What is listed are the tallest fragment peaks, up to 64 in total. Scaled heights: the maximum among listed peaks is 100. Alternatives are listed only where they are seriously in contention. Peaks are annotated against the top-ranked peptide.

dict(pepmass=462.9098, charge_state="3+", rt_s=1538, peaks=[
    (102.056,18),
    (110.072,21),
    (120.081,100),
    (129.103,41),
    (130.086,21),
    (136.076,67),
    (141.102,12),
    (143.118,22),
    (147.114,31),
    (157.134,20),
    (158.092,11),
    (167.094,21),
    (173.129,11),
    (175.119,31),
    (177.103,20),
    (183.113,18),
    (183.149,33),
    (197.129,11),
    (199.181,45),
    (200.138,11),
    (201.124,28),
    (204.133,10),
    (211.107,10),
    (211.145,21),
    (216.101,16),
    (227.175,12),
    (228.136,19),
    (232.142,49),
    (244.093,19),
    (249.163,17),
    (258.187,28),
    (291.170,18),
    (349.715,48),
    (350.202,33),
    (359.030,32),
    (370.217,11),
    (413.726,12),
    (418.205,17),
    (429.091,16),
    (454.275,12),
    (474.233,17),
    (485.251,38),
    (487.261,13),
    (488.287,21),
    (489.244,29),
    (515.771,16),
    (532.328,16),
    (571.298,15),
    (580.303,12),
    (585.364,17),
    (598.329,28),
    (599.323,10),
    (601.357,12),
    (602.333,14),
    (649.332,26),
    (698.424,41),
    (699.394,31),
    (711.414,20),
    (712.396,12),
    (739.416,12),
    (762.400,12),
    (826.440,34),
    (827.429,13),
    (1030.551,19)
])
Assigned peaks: 102.056 (imm. E), 110.072 (imm. H), 120.081 (imm. F), 129.103 (y1-H2O), 130.086 (y1-NH3), 147.114 (y1), 200.138 (a2), 204.133 (y2), 211.107 (b2-NH3), 228.136 (b2), 291.170 (y3), 413.726 (y7++), 485.251 (y4), 487.261 (y8++), 515.771 (y9++), 598.329 (y5), 711.414 (y6), 826.440 (y7), 1030.551 (y9)
Leading candidate: INEGFDLLH[Carbamidomethyl]SGK (0.90)
PTMs: carbamidomethylation on H9
Theoretical neutral mass: 1385.6939 Da
Precursor mass error: +9.8 ppm
Matched intensity: 33%
Backbone bonds with an ion: 10 of 11
Observed mass: 1385.708 Da
Order not fixed by the main ion series: I1-N2

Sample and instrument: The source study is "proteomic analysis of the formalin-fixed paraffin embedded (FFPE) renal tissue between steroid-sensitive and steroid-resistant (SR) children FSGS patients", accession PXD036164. The material is from Homo sapiens. The protease here was trypsin. MS/MS on Q Exactive HF, fragmentation by HCD.